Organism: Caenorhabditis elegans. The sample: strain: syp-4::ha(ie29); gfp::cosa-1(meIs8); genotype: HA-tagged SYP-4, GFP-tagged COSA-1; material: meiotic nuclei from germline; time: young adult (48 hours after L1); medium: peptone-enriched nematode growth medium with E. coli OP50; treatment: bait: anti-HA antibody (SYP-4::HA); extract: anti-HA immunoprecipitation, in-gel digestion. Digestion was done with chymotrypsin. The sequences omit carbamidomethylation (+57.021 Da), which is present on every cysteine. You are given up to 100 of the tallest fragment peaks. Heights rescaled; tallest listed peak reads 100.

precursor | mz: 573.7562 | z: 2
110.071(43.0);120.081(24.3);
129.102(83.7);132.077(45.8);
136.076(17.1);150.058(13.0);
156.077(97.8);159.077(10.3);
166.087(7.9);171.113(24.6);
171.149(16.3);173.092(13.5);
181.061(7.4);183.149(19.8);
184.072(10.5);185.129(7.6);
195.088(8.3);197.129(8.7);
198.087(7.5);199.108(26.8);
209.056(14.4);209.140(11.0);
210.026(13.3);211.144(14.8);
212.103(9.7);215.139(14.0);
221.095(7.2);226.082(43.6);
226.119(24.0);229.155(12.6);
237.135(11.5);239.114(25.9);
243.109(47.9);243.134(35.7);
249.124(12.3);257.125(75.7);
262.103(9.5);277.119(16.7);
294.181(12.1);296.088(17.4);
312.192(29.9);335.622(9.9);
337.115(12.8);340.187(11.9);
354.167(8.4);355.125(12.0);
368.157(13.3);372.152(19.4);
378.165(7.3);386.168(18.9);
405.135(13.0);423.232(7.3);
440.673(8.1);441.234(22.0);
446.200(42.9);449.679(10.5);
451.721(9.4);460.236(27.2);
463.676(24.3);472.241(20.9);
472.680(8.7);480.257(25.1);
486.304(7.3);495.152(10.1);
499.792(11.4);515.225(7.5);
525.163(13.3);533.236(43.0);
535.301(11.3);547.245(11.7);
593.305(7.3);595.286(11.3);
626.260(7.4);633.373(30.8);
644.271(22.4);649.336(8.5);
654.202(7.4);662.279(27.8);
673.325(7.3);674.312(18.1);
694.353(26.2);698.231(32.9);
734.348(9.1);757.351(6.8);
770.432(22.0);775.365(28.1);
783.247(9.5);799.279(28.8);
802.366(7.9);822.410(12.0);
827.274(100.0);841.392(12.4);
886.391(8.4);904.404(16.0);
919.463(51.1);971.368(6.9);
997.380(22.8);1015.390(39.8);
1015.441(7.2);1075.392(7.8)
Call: NQELEFETH
Est. probability: 99%
Also possible: none close
PTMs: none
Elemental formula: C49H71N13O19
Calculated monoisotopic mass: 1145.4989 Da
Precursor mass error: -0.9 ppm
Bond coverage: 7 of 8
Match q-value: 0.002
Protein's organism: Caenorhabditis elegans
Measured neutral mass: 1145.498 Da
Residues whose order the peaks leave open: N1-Q2
Ion assignments: y1 (156.077) | y2 (257.125) | b2 (243.109) | b2-NH3 (226.082) | Imm-H (110.071) | y4 (533.236) | y6 (775.365) | y5 (662.279) | y2-H2O (239.114) | Imm-F (120.081) | y5-H2O (644.271) | b3 (372.152) | y3 (386.168) | y7 (904.404) | y3-H2O (368.157) | b3-NH3 (355.125) | y7-H2O (886.391) | y4-H2O (515.225) | int(FET) (378.165) | y8-NH3 (1015.441) | y6-H2O (757.351)